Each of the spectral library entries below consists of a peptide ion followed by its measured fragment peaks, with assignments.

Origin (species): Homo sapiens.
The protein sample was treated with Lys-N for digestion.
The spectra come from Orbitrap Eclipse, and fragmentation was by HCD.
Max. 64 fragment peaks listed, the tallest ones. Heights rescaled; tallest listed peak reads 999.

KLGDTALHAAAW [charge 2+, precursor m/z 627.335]
120.081 209
122.305 70
129.102 999
136.075 172
141.103 87
148.061 147
156.075 93
159.091 80 immonium W
188.072 102
197.165 107
205.097 177 y1
209.101 70
229.026 286
261.970 100
270.140 83
276.133 124 y2
418.733 481 b8(2+)
440.258 81
454.253 355 b9(2+)
481.257 113 b10-NH3(2+)
489.773 429 b10(2+)
511.289 124
638.328 100
640.954 79
699.401 233 b7
738.368 97
793.799 75
797.970 132
808.398 121
1012.503 89 y10
Confidence in the match: 0.99

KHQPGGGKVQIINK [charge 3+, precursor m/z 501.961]
129.102 999 y1-H2O
130.086 95 y1-NH3
136.075 80
147.113 123 y1
209.092 99
226.118 138
228.133 93
229.035 161
231.123 301
244.130 108 y2-NH3
248.115 71
249.100 72
249.133 72 b2-NH3
261.155 317 y2
266.124 326
266.160 161 b2
294.119 79
374.239 102 y3
376.210 128 b3-H2O
377.194 146 b3-NH3
383.722 89
384.226 130
392.239 109
392.738 152
394.219 224 b3
395.720 68 b8(2+)
397.218 113 internal PGGGK
426.270 61
426.774 69
434.777 222
436.235 121
445.245 109 b9(2+)
449.274 72
459.264 186 y13(3+)
487.323 68 y4
492.769 62
493.274 192
496.288 146 precursor-NH3(3+)
498.812 58
509.283 70 b10(2+)
547.320 58 y11-NH3(2+)
554.299 60
555.831 413 y11(2+)
597.366 74
598.362 85 y5-NH3
610.859 174
611.352 301 y12-NH3(2+)
615.377 177 y5
624.349 99
646.352 64
670.421 74
688.388 92 y13(2+)
709.438 67
714.447 123 y6
735.390 84
737.435 100
773.408 142 b8-NH3
775.395 206
783.463 249
848.458 59
850.512 136
871.467 75
874.460 247
1110.648 123 y11
Confidence in the match: 0.99